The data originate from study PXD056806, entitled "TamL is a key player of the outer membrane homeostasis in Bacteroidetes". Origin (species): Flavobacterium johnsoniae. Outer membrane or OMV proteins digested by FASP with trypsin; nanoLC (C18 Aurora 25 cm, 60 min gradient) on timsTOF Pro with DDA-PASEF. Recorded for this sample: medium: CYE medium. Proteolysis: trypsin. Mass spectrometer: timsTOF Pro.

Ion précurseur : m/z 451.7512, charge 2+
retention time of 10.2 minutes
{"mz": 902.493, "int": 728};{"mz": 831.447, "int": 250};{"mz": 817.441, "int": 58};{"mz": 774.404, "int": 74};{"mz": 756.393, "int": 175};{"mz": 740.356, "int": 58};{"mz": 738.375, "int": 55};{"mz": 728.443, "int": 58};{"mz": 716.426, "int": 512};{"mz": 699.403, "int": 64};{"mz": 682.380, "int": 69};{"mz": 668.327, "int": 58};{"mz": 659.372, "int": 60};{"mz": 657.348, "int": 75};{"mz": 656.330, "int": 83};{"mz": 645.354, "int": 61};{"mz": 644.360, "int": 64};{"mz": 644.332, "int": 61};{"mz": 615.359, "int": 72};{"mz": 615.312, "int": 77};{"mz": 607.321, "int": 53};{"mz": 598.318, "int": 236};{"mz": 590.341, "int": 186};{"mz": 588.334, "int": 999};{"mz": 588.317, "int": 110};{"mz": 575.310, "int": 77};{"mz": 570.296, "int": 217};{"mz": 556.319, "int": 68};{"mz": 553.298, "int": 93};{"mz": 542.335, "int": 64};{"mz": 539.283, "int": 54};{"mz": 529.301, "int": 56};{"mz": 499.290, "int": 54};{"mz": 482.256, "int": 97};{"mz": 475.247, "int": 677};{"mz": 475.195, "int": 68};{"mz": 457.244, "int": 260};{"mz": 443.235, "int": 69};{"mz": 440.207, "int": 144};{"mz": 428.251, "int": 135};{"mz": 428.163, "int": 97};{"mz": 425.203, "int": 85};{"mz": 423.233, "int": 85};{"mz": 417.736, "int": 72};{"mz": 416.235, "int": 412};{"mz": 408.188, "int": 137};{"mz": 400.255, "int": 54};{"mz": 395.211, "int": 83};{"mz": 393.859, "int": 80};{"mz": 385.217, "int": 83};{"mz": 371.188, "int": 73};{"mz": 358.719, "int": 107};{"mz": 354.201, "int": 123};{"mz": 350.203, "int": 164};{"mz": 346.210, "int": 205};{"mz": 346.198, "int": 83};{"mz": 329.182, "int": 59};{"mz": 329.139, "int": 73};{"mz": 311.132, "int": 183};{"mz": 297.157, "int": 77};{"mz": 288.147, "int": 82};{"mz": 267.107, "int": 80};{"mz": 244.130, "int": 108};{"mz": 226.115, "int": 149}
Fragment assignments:
346.210 → y3 +QAK
475.247 → y4 +E
588.334 → y5 +I
716.426 → y6 +K
358.719 → y6²⁺
831.447 → y7 +D
416.235 → y7²⁺
428.251 → b4
756.393 → b7 +EQA
329.182 → y3-NH3
457.244 → y4-H2O
699.403 → y6-NH3
350.203 → y6-NH3²⁺
297.157 → b3-H2O
539.283 → b5-H2O
668.327 → b6-NH3
738.375 → b7-H2O
400.255 → a4
443.235 → precursor-NH3²⁺
902.493 → precursor
244.130 → internal DK
499.290 → internal KIEQ
First choice: ADKIEQAK
Reliability: 99%
Lower-ranked matches: none
Modified residues: none; Error: +1.1 ppm; Bonds covered: 6 of 7; Neutral mass: 901.488 Da